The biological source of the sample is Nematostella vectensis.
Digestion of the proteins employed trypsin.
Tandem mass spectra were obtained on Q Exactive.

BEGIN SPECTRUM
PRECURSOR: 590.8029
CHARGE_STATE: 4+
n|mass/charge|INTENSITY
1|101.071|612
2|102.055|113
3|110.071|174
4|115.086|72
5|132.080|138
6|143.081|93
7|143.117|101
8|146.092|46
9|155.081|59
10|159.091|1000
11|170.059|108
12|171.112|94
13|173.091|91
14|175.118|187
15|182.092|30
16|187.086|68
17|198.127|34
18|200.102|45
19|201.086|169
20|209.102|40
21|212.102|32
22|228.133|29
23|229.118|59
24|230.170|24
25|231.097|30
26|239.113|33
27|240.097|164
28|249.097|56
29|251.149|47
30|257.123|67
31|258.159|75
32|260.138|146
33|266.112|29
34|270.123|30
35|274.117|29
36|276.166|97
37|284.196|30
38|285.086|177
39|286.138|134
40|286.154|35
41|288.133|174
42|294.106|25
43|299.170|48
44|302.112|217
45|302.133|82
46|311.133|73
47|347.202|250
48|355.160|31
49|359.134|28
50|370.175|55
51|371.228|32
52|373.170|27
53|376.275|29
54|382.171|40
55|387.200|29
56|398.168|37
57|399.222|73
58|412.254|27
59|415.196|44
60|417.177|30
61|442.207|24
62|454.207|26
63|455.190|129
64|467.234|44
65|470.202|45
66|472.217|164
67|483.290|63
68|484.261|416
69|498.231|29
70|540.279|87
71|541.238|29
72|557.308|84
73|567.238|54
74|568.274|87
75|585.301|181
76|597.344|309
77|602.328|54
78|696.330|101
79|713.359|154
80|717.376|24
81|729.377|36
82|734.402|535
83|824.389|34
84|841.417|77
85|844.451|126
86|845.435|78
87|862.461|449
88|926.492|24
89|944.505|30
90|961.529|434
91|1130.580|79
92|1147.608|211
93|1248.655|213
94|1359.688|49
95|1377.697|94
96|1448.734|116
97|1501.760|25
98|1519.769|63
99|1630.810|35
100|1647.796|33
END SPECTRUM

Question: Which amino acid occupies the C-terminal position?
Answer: R = arginine.

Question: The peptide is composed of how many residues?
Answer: Residue count: 20.

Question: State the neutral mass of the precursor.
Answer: 2359.182 Da, found by subtracting 1.00728 from the m/z and multiplying the difference by 4.

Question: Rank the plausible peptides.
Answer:
* WDLGLQQAAETWVQHLHATR: very strong

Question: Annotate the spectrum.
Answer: 175.12: y1, 276.17: y2, 347.20: y3, 484.26: y4, 597.34: y5, 734.40: y6, 862.46: y7, 961.53: y8, 1147.61: y9, 1248.66: y10, 1377.70: y11, 1448.73: y12, 1519.77: y13, 302.11: b2, 415.20: b3, 472.22: b4, 585.30: b5, 713.36: b6, 841.42: b7, 467.23: y4-NH3, 717.38: y6-NH3, 844.45: y7-H2O, 845.44: y7-NH3, 944.51: y8-NH3, 1130.58: y9-NH3, 1359.69: y11-H2O, 1501.76: y13-H2O, 1630.81: y14-NH3, 454.21: b4-H2O, 696.33: b6-NH3, 824.39: b7-NH3, 274.12: a2, 387.20: a3, 557.31: a5, 115.09: internal-AA-CO, 143.08: internal-AA, 143.12: internal-LG-CO, 155.08: internal-AT-H2O, 171.11: internal-LG, 173.09: internal-AT, 200.10: internal-QA, 201.09: internal-AE, 209.10: internal-HA, 228.13: internal-VQ, 229.12: internal-DL, 231.10: internal-ET, 251.15: internal-HL, 257.12: internal-QQ, 258.16: internal-WV-CO, 260.14: internal-TW-CO, 270.12: internal-TW-H2O, 284.20: internal-LGL, 286.14: internal-DLG, 286.15: internal-WV, 288.13: internal-TW, 299.17: internal-GLQ, 302.13: internal-AET, 373.17: internal-AAET, 399.22: internal-DLGL, 412.25: internal-LGLQ, 417.18: internal-ETW, 101.07: imm(Q), 102.06: imm(E), 110.07: imm(H), 159.09: imm(W)

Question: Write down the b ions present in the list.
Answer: b2, b3, b4, b5, b6 and b7.

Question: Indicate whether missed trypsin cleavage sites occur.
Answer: No.